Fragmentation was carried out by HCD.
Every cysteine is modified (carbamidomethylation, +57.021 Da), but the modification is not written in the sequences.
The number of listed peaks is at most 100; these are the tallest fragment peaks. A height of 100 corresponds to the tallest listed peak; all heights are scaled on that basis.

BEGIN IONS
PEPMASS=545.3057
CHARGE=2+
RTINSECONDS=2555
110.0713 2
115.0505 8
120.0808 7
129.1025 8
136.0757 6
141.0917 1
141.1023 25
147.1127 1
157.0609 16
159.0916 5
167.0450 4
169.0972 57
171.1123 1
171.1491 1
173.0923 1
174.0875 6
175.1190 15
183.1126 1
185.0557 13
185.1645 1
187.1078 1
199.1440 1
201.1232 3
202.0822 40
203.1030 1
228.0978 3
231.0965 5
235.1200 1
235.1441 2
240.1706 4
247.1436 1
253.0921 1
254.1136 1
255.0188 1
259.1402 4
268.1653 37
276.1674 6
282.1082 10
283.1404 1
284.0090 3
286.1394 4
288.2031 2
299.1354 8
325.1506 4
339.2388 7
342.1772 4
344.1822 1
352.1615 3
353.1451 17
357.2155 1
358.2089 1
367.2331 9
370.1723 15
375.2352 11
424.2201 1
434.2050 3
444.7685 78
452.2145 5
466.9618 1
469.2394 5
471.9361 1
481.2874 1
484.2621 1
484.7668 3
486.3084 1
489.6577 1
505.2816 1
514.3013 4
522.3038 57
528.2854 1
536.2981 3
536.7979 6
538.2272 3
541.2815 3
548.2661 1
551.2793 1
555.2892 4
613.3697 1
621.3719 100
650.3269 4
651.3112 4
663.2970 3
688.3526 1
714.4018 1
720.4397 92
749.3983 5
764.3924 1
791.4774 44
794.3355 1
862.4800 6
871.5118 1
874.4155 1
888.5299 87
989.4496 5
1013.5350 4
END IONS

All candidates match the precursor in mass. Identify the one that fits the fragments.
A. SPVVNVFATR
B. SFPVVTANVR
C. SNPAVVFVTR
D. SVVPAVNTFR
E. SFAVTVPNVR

C, namely SNPAVVFVTR.

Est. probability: 0.99
What each peak is:
175.12 y_1
276.17 y_2
375.24 y_3
522.30 y_4
621.37 y_5
720.44 y_6
791.48 y_7
888.53 y_8
444.77 y_8(2+)
202.08 b_2
299.14 b_3
370.17 b_4
469.24 b_5
259.14 y_2-17
358.21 y_3-17
505.28 y_4-17
871.51 y_8-17
185.06 b_2-17
282.11 b_3-17
352.16 b_4-18
353.15 b_4-17
452.21 b_5-17
551.28 b_6-17
174.09 a_2
342.18 a_4
536.30 parent-18(2+)
536.80 parent-17(2+)
141.10 int. PA-28
169.10 int. PA
171.11 int. AV
171.15 int. VV-28
183.11 int. VT-18
199.14 int. VV
201.12 int. VT
247.14 int. VF
268.17 int. PAV
283.14 int. NPA
367.23 int. PAVV
514.30 int. PAVVF
613.37 int. PAVVFV
120.08 F immonium